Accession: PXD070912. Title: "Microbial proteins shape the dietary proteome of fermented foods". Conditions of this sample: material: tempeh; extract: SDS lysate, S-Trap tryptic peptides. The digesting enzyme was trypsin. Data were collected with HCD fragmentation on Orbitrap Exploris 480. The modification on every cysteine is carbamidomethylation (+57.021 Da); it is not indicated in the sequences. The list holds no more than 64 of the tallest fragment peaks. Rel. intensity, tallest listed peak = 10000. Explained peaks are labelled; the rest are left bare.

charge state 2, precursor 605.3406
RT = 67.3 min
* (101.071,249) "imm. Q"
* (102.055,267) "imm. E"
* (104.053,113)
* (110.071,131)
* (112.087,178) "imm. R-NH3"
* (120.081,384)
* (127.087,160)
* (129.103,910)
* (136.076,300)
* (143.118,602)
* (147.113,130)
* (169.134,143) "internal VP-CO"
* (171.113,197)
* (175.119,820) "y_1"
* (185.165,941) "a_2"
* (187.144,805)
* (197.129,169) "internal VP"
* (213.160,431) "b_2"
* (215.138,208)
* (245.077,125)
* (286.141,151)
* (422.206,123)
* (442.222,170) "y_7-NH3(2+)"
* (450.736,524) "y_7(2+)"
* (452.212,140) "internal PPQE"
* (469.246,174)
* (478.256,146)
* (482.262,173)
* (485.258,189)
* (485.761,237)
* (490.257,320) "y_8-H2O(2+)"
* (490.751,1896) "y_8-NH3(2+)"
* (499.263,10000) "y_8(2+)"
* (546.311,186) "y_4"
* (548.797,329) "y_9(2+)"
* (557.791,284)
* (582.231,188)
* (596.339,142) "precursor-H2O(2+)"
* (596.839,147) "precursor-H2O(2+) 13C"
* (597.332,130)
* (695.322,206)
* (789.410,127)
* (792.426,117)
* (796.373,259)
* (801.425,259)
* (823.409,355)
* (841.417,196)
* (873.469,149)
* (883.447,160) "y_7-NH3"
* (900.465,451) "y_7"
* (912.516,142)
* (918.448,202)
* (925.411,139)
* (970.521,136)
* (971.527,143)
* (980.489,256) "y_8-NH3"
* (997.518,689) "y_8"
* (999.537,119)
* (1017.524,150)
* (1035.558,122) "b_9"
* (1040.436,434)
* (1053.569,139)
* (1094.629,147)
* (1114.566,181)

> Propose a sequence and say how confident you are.
LVPPQESQRR (very strong, 99%)

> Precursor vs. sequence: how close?
The computed m/z is 605.3386; the error is therefore +3.4 ppm.

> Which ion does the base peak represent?
The peak at m/z 499.263 comes from y_8(2+), that is, the last 8 residues (PPQESQRR), charge 2+.